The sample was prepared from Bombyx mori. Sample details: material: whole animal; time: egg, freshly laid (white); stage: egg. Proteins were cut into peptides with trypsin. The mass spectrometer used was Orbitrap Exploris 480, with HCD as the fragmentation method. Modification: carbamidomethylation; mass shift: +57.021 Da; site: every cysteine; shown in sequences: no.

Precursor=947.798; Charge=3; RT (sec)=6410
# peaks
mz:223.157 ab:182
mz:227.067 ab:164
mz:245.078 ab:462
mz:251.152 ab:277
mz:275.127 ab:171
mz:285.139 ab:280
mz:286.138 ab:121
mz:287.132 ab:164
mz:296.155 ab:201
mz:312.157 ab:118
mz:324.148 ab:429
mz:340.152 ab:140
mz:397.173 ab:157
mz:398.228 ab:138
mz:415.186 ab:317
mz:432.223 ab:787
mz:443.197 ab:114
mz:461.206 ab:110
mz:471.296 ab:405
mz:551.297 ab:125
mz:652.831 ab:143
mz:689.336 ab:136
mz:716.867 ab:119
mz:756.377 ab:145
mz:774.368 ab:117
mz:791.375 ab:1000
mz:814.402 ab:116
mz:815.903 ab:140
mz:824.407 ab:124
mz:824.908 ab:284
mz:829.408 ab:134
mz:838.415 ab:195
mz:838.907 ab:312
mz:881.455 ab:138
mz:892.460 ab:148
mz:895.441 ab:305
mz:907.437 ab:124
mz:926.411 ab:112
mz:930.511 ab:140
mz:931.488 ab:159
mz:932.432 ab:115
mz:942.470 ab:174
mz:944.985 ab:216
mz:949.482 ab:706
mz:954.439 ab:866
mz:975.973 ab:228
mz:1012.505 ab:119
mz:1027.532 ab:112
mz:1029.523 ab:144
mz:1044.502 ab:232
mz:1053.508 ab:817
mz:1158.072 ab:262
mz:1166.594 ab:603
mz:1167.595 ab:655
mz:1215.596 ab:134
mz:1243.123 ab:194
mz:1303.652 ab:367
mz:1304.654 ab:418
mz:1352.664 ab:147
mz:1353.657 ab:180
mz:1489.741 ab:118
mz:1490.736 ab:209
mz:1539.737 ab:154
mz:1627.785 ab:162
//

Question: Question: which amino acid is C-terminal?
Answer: Arginine (R)

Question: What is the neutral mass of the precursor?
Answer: Applying (m/z − 1.00728) × 3 yields 2840.372 Da.

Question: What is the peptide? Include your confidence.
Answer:
1. EDIGINLHHWHWHLVYPFDAADR, 0.99

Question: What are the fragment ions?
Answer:
ion	m/z
b2-18	227.067
b2	245.078
b3-18	340.152
b4-18	397.173
b4	415.186
y4	432.223
internal-HHW	461.206
y7	791.375
b8	892.460
y8	954.439
b9	1029.523
y9	1053.508
y10	1166.594
y10 iso1	1167.595
b10	1215.596
y11	1303.652
y11 iso1	1304.654
b11	1352.664
b11 iso1	1353.657
y12	1489.741
y12 iso1	1490.736

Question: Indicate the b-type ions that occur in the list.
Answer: b2, b4, b8, b9, b10 and b11.

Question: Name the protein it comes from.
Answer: Phenoloxidase subunit 1 (Q27451), residues 201 to 223 (other genes whose proteins hold it: 1).